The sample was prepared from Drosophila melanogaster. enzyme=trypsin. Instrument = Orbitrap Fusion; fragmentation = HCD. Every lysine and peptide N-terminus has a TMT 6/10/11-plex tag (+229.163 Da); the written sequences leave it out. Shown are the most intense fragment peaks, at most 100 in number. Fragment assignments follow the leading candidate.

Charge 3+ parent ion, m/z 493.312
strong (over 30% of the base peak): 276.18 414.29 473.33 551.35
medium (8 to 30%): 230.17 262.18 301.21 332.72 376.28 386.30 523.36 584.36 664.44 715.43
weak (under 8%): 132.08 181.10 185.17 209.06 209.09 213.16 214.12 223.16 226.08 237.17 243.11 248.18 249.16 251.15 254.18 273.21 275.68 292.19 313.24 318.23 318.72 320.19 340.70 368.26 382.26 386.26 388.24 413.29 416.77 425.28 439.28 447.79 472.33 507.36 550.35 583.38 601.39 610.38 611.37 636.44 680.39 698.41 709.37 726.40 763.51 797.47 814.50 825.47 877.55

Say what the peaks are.
376.28 (y1), 473.33 (y2), 237.17 (y2²⁺), 601.39 (y3), 715.43 (y4), 814.50 (y5), 301.21 (b1), 414.29 (b2), 551.35 (b3), 276.18 (b3²⁺), 664.44 (b4), 332.72 (b4²⁺), 763.51 (b5), 382.26 (b5²⁺), 877.55 (b6), 439.28 (b6²⁺), 583.38 (y3-H2O), 584.36 (y3-NH3), 698.41 (y4-NH3), 797.47 (y5-NH3), 273.21 (a1), 386.30 (a2), 523.36 (a3), 636.44 (a4), 185.17 (int. IV-CO), 213.16 (int. IV), 214.12 (int. VN), 223.16 (int. IH-CO), 243.11 (int. NQ), 251.15 (int. IH), 230.17 (cleaved tag)

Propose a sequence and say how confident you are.
AIHIVNQPK (0.99)

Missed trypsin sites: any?
None.